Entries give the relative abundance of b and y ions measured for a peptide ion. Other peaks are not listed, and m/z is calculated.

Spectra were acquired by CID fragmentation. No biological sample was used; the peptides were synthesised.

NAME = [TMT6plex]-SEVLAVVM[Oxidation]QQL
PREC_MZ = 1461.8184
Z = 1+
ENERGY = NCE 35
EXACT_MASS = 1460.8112
m/z  int  Annotation
828.50  1000  b6+
927.57  1000  b7+
729.43  680  b5+
1330.72  580  b10+
658.40  390  b4+
1202.67  340  b9+
1074.61  290  b8+
545.31  190  b3+
446.24  100  b2+
917.51  20  y8+
804.43  10  y7+
1145.62  10  y10+

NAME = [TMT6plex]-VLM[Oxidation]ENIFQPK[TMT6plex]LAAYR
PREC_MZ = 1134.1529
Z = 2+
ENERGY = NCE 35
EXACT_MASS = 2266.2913
m/z  int  Annotation
1047.65  1000  y7+
1092.60  400  b7+
1220.65  400  b8+
1322.78  400  y9+
945.53  200  b6+
1549.91  200  y11+

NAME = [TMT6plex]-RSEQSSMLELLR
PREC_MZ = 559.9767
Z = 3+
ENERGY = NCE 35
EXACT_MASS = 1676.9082
m/z  int  Annotation
639.32  1000  b9++
695.86  500  b10++
643.41  230  y5+
401.29  210  y3+
530.33  200  y4+
752.41  150  b11++
518.26  140  b7++
574.80  130  b8++
774.45  120  y6+
301.68  100  b3++
288.20  90  y2+
452.74  80  b6++
861.49  80  y7+
175.12  70  y1+
365.71  60  b4++
409.22  50  b5++
602.35  50  b3+
948.52  50  y8+
1076.58  40  y9+
473.30  30  b2+
538.79  30  y9++
1035.51  30  b7+
193.64  20  b1++
237.16  20  b2++
386.27  20  b1+
474.76  20  y8++
603.31  20  y10++
730.40  20  b4+
904.47  20  b6+
1277.64  20  b9+
387.73  10  y6++

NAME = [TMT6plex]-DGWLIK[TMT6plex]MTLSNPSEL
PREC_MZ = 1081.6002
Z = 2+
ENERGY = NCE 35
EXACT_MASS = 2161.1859
m/z  int  Annotation
859.49  1000  b11++
1016.05  620  b14++
951.53  190  b13++
759.39  180  y7+
802.47  180  b10++
702.41  150  b8++
1717.97  120  b11+
345.20  100  b1+
701.38  100  b4+
814.47  100  b5+
1171.72  90  b6+
1348.73  90  y10+
860.44  80  y8+
1302.76  80  b7+
1516.90  70  b9+
1818.00  70  y14+
445.23  60  y4+
588.30  60  b3+
908.02  60  b12++
1403.81  50  b8+
1603.93  50  b10+
651.89  40  b7++
1461.82  40  y11+
787.95  30  y12++
909.51  30  y14++
1574.90  30  y12+
559.27  20  y5+
880.99  20  y13++
991.48  20  y9+
402.22  10  b2+